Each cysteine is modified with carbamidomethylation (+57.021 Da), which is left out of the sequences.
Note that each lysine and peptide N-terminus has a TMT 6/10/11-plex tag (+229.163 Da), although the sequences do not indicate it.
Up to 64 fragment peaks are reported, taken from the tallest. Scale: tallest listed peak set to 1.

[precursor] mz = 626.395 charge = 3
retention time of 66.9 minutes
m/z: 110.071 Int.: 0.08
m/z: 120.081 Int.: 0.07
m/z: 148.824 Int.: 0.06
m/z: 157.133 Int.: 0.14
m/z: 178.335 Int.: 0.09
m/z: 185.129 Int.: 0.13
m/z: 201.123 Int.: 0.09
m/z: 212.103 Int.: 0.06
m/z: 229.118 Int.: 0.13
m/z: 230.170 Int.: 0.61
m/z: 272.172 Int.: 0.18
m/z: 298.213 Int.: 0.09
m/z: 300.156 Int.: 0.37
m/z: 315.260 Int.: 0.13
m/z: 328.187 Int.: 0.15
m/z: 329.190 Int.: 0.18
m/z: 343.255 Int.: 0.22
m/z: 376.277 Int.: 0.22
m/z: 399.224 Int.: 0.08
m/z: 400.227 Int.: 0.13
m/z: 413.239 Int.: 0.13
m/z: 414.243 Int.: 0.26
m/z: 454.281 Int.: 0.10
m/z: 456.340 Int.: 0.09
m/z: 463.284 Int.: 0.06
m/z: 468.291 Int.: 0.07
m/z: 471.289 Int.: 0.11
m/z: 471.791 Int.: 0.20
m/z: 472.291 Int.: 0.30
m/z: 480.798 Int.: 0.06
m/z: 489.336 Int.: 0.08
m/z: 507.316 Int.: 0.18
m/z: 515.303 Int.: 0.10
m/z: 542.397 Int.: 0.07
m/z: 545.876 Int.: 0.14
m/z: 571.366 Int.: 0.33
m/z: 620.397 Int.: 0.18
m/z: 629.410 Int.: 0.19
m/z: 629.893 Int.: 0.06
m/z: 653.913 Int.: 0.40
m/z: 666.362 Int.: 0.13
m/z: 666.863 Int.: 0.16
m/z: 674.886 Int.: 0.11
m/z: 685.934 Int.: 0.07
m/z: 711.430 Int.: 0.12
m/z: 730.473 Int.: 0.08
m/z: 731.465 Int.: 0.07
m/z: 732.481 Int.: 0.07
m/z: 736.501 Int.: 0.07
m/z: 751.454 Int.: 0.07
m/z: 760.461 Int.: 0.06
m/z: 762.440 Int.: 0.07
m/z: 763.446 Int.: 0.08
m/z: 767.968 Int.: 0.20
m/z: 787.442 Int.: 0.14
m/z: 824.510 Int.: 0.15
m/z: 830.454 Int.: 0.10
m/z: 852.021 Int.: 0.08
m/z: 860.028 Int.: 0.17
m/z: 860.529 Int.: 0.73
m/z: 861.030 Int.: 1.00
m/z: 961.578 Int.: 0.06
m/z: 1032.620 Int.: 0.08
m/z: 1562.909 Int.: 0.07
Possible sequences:
* LLDSEIKIMK (99%)
Calculated monoisotopic mass: 1876.1676 Da
Protein's organism: Homo sapiens
Observed mass: 1876.163 Da
Assignments:
- whole tag, 230.170
- a1, 315.260
- b1, 343.255
- y1, 376.277
- b2, 456.340
- y4(2+), 489.336
- y2, 507.316
- y5(2+), 545.876
- b3, 571.366
- y3, 620.397
- y7(2+), 653.913
- b8(2+), 685.934
- y8(2+), 711.430
- b9(2+), 751.454
- y9(2+), 767.968
- b5, 787.442

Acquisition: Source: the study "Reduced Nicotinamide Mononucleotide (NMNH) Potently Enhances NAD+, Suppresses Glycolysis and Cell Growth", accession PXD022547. This sample is of Homo sapiens origin. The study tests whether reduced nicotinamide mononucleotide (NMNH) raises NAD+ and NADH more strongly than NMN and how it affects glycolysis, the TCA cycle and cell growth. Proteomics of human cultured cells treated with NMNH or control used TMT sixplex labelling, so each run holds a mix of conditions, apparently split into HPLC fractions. The sample: material: cultured cells. Peptides were produced with trypsin as the protease. The spectra come from Orbitrap Fusion Lumos, and fragmentation was by HCD.